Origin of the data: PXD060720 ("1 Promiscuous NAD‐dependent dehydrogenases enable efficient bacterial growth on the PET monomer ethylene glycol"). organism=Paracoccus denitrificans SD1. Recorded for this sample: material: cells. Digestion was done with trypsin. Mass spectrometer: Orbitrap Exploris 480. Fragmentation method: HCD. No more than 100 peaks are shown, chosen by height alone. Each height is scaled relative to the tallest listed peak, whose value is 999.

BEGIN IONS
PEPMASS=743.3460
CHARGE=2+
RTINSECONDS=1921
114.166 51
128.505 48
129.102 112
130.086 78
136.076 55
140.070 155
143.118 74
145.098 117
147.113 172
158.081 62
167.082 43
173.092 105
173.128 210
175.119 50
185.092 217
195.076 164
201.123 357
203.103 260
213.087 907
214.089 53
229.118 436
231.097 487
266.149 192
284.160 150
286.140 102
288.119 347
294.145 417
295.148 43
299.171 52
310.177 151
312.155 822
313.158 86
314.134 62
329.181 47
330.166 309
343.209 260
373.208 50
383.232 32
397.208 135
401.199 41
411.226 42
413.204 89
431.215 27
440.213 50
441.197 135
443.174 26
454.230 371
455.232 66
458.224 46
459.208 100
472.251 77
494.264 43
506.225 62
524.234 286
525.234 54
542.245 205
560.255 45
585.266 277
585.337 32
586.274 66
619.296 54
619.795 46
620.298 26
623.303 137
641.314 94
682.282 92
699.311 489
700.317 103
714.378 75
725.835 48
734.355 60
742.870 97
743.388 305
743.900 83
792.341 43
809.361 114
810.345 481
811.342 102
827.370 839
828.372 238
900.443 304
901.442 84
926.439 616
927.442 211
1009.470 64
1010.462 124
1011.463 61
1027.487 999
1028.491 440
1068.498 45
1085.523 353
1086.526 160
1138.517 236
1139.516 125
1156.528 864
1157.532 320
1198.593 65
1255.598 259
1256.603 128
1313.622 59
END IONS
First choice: ETVETVQNMGSYK (prob. 0.99)
Molecular formula: C62H100N16O24S
Precursor error: -2.9 ppm
Intensity explained: 70%
Backbone bonds with an ion: 11 of 12
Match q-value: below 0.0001
Protein match: Iron-regulated ABC transporter membrane component SufB (Pden_3964, A1B936)
Taxon: Paracoccus denitrificans
Stretches of unproven order: E1-T2
Peak identities: 129.102 is y1-H2O; 130.086 is y1-NH3; 136.076 is imm. Y; 147.113 is y1; 173.128 is internal TV-CO; 201.123 is internal TV; 203.103 is a2; 213.087 is b2-H2O; 214.089 is b2-H2O+i; 229.118 is internal VE; 231.097 is b2; 310.177 is y2; 312.155 is b3-H2O; 313.158 is b3-H2O+i; 329.181 is internal TVQ; 330.166 is b3; 397.208 is y3; 431.215 is a4; 441.197 is b4-H2O; 454.230 is y4; 455.232 is y4+i; 458.224 is internal ETVQ; 459.208 is b4; 542.245 is b5-H2O; 560.255 is b5; 585.266 is y5; 586.274 is y5+i; 619.296 is y11-H2O²⁺; 619.795 is y11-H2O²⁺+i; 620.298 is y11-H2O²⁺+2i; 641.314 is b6-H2O; 682.282 is y6-NH3; 699.311 is y6; 700.317 is y6+i; 809.361 is y7-H2O; 810.345 is y7-NH3; 811.342 is y7-NH3+i; 827.370 is y7; 828.372 is y7+i; 926.439 is y8; 927.442 is y8+i; 1009.470 is y9-H2O; 1010.462 is y9-NH3; 1011.463 is y9-NH3+i; 1027.487 is y9; 1028.491 is y9+i; 1138.517 is y10-H2O; 1139.516 is y10-H2O+i; 1156.528 is y10; 1157.532 is y10+i; 1255.598 is y11; 1256.603 is y11+i